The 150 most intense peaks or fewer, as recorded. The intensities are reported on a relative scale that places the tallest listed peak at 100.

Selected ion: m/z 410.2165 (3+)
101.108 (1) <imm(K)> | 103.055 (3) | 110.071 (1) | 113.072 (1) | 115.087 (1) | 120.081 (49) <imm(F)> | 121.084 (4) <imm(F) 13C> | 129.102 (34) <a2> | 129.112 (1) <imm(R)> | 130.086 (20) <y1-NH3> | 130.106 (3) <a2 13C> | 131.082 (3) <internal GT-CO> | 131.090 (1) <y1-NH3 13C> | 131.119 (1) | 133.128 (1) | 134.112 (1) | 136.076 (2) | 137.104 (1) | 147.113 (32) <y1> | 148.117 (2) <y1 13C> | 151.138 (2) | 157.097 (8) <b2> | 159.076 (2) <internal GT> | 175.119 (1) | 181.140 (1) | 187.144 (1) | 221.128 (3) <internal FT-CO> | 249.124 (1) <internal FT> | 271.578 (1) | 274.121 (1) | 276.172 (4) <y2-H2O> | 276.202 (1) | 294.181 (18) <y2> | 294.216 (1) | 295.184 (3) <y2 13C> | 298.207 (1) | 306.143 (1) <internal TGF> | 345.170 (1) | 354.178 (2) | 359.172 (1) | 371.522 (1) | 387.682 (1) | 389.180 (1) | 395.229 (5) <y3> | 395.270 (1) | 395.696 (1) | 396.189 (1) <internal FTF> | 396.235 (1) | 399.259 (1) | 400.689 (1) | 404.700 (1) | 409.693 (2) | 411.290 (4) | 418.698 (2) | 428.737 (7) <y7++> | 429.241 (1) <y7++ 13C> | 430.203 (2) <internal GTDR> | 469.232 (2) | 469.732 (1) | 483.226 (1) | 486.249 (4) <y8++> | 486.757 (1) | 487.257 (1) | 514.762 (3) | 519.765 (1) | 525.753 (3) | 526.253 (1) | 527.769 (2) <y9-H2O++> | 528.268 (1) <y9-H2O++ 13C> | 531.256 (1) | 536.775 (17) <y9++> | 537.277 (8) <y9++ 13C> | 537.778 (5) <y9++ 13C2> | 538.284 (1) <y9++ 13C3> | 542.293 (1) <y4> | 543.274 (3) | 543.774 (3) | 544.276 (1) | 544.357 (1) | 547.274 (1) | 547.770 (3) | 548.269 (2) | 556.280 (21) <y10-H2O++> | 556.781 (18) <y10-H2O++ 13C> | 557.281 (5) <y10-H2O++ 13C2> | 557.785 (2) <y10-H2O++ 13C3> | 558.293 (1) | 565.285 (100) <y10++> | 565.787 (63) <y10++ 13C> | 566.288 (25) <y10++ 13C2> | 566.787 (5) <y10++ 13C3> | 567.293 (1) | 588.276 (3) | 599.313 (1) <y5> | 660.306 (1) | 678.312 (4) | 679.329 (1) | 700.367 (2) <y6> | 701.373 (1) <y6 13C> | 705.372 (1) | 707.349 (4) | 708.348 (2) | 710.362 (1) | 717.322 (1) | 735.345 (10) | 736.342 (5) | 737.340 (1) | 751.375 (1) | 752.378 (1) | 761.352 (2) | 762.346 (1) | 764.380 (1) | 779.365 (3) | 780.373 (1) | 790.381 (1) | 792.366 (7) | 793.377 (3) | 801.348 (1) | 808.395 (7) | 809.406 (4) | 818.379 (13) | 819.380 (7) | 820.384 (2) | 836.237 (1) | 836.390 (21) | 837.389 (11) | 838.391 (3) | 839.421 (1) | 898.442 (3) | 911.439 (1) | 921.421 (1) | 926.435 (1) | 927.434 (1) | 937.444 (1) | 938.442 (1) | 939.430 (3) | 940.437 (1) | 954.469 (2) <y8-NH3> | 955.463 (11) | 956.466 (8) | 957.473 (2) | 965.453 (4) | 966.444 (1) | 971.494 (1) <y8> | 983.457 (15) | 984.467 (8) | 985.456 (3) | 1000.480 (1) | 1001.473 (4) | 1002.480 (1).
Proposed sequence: VGTDRTGFTFK
ID confidence: 99%
Runners-up: none
Chemical formula: C55H85N15O17
Calculated mass: 1227.6248 Da
Bond coverage: 10 of 10
Source protein: DNA replication licensing factor MCM5 (MCM5, P33992)
Position in protein: 44-54
Order taken from the database: none

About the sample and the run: Sample from Homo sapiens. Sample details: extract: whole proteome; method: triplex SILAC (light/medium/heavy), basic reversed-phase fractionation, Q Exactive; silac mix: light DMSO, medium lenalidomide 1 uM, heavy lenalidomide 10 uM; fraction: 04. The sample was digested using trypsin. MS/MS fragmentation: HCD.